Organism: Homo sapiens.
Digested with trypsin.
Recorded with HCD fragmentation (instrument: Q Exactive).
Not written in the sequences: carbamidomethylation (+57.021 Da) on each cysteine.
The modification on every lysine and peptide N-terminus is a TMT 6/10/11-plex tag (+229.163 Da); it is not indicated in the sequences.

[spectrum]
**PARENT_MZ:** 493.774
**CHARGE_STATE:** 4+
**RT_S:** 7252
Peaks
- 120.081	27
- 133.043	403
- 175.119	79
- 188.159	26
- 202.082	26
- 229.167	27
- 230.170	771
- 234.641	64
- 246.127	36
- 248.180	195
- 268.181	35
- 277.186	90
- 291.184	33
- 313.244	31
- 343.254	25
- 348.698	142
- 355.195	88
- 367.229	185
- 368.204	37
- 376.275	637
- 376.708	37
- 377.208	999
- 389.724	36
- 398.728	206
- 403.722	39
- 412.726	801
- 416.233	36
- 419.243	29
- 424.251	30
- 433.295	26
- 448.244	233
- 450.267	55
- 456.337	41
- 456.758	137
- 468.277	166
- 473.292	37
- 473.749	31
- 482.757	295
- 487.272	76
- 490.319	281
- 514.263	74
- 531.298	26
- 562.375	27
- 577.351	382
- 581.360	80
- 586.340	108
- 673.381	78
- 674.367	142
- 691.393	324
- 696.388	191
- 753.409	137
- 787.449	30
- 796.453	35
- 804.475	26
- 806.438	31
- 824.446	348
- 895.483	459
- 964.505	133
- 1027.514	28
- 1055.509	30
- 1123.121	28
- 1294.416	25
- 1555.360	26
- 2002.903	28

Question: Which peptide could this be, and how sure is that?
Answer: HTLDGAACLLNSNK (0.99)

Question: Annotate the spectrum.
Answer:
imm C(cam): 133.043
internal NS: 202.082
cleaved tag: 230.170
b2++: 234.641
b3++: 291.184
b4++: 348.698
b1: 367.229
b5-H2O++: 368.204
y1: 376.275
b5++: 377.208
b6-H2O++: 403.722
b6++: 412.726
b7++: 448.244
b2-H2O: 450.267
b2: 468.277
y2-NH3: 473.292
y2: 490.319
y3: 577.351
b3: 581.360
y4-H2O: 673.381
y4-NH3: 674.367
y4: 691.393
b4: 696.388
b5: 753.409
y5-NH3: 787.449
a6: 796.453
y5: 804.475
b6-H2O: 806.438
b6: 824.446
b7: 895.483
a8: 1027.514
b8: 1055.509

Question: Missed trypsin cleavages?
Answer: Count: 0.

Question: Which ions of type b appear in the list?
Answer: b1, b2, b3, b4, b5, b6, b7 and b8.

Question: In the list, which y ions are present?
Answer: y1, y2, y3, y4 and y5.

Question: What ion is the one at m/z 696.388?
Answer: m/z 696.388 = b4; the first 4 residues (HTLD), charge 1+.